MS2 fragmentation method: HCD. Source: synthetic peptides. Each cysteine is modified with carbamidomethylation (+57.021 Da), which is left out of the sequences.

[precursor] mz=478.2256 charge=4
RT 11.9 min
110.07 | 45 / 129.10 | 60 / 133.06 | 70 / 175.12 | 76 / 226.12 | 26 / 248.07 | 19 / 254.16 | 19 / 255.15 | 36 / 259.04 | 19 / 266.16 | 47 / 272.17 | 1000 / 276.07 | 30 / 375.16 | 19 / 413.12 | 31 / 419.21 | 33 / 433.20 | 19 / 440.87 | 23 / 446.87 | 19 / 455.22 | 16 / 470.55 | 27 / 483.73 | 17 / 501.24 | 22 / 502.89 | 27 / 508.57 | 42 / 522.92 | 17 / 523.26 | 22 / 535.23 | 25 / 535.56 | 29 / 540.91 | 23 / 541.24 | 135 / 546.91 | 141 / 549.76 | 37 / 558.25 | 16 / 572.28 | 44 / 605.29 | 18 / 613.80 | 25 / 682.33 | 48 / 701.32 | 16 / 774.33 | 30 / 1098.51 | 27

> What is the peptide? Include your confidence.
DCHKPQVTDKEANDPR
Est. probability: 0.99
Lower-ranked matches: none in contention

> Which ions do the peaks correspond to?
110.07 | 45 [imm H] / 129.10 | 60 [unknown] / 133.06 | 70 [unknown] / 175.12 | 76 [y1] / 226.12 | 26 [int. PQ] / 248.07 | 19 [a2] / 254.16 | 19 [y2-H2O] / 255.15 | 36 [y2-NH3] / 259.04 | 19 [unknown] / 266.16 | 47 [int. HK] / 272.17 | 1000 [y2] / 276.07 | 30 [b2] / 375.16 | 19 [b6-NH3^2] / 413.12 | 31 [b3] / 419.21 | 33 [unknown] / 433.20 | 19 [b7^2] / 440.87 | 23 [unknown] / 446.87 | 19 [b11^3] / 455.22 | 16 [unknown] / 470.55 | 27 [b12^3] / 483.73 | 17 [b8^2] / 501.24 | 22 [y4] / 502.89 | 27 [unknown] / 508.57 | 42 [b13^3] / 522.92 | 17 [unknown] / 523.26 | 22 [unknown] / 535.23 | 25 [unknown] / 535.56 | 29 [unknown] / 540.91 | 23 [unknown] / 541.24 | 135 [b9^2] / 546.91 | 141 [b14^3] / 549.76 | 37 [unknown] / 558.25 | 16 [unknown] / 572.28 | 44 [y5] / 605.29 | 18 [b10^2] / 613.80 | 25 [unknown] / 682.33 | 48 [unknown] / 701.32 | 16 [y6] / 774.33 | 30 [unknown] / 1098.51 | 27 [unknown]

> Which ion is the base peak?
The peak at m/z 272.17 is the ion y2, which here means the last 2 residues (PR), charge 1+.

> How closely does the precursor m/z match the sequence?
The calculated m/z comes out at 478.2260, for an error of -0.8 ppm.

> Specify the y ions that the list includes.
y1, y2, y4, y5 and y6.